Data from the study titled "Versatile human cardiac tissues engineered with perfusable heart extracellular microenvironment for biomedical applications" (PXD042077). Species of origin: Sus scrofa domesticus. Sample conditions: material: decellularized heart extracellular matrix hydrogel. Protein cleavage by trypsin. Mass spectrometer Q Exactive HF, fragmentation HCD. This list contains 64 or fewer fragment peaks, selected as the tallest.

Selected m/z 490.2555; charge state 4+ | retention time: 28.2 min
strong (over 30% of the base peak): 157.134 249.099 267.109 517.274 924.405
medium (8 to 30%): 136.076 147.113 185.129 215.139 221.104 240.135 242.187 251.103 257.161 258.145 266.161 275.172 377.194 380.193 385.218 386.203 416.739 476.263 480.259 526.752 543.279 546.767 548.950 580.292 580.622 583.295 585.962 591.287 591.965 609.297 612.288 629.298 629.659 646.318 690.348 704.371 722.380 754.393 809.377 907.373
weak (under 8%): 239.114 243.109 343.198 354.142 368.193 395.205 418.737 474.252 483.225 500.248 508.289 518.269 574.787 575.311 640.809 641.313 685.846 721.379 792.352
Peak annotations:
* 147.113 = y1 +K
* 275.172 = y2 +Q
* 517.274 = y4 +NQ
* 646.318 = y5 +E
* 809.377 = y6 +Y
* 924.405 = y7 +D
* 526.752 = y8++ +K
* 583.295 = y9++ +L
* 640.809 = y10++ +D
* 690.348 = y11++ +V
* 754.393 = y12++ +K
* 548.950 = y13+++ +H
* 591.965 = y14+++ +E
* 629.659 = y15+++ +L
* 185.129 = b2 +AL
* 575.311 = b10++
* 721.379 = b12++ +YE
* 257.161 = y2-H2O
* 258.145 = y2-NH3
* 385.218 = y3-H2O
* 386.203 = y3-NH3
* 500.248 = y4-NH3
* 629.298 = y5-NH3
* 792.352 = y6-NH3
* 907.373 = y7-NH3
* 574.787 = y9-NH3++
* 157.134 = a2
* 239.114 = internal EH-CO
* 242.187 = internal LK
* 243.109 = internal NQ
* 249.099 = internal EH-H2O
* 266.161 = internal HK
* 267.109 = internal EH
* 343.198 = internal KVD
* 377.194 = internal EHK-H2O
* 380.193 = internal LEH
* 395.205 = internal EHK
* 480.259 = internal HKVD
* 508.289 = internal LEHK
* 136.076 = imm. Y
* 641.313 = y10++ iso1
Proposed peptide: ALEHKVDLKDYENQQK
Confidence: firm, 99%
Other possibilities: none in contention
PTMs: none; Chemical formula: C85H136N24O29; Calculated mass: 1956.9905 Da; Error: +1.2 ppm; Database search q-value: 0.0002; Residues the ladder does not order: N13-Q14